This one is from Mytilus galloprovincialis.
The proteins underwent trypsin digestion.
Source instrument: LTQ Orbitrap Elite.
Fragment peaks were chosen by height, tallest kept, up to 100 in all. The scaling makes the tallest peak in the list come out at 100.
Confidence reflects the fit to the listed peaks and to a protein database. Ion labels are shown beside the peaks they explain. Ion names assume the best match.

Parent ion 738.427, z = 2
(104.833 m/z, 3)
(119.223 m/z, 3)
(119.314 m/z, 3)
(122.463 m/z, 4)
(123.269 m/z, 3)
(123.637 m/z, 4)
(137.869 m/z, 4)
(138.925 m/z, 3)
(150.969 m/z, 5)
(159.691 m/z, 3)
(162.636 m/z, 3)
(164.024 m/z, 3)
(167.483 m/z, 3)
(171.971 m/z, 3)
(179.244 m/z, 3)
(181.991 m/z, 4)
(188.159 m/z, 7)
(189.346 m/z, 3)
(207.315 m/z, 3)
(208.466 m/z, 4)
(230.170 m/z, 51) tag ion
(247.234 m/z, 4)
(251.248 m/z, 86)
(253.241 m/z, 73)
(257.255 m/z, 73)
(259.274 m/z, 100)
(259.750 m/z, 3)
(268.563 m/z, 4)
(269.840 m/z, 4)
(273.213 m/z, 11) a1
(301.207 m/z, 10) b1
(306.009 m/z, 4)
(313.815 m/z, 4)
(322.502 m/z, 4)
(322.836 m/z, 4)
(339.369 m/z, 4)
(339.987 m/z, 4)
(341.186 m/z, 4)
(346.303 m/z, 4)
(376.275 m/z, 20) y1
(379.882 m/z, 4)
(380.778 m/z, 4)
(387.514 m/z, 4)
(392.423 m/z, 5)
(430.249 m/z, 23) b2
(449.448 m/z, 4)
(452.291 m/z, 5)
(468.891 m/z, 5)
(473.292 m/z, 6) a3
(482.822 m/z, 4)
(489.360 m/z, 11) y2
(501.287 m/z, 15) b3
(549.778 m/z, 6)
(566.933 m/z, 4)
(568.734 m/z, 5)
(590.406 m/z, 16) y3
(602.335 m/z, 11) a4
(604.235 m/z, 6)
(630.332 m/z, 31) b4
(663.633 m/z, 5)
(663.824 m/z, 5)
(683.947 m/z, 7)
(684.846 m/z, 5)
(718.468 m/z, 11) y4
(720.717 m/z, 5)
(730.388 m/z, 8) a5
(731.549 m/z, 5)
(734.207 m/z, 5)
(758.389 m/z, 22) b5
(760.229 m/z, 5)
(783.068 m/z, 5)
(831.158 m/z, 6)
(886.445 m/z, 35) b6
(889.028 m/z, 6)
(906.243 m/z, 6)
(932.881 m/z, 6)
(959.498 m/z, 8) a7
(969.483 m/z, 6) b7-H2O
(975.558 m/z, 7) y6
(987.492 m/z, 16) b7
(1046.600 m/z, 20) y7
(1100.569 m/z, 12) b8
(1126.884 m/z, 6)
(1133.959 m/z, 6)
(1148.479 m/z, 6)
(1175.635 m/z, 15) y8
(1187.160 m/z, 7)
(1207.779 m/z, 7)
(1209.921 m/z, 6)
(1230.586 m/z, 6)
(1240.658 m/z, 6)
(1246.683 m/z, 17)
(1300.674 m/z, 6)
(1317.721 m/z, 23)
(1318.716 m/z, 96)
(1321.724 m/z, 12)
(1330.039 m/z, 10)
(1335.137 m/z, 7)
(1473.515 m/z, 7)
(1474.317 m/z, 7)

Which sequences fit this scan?
[TMT6plex]-AEAEQQTLK[TMT6plex]
Reliability: 99%

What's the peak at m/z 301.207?
That peak, m/z 301.207, is b1: the first residue (A), charge 1+.

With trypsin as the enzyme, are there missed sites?
Count: 0.

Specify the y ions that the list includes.
y1, y2, y3, y4, y6, y7 and y8.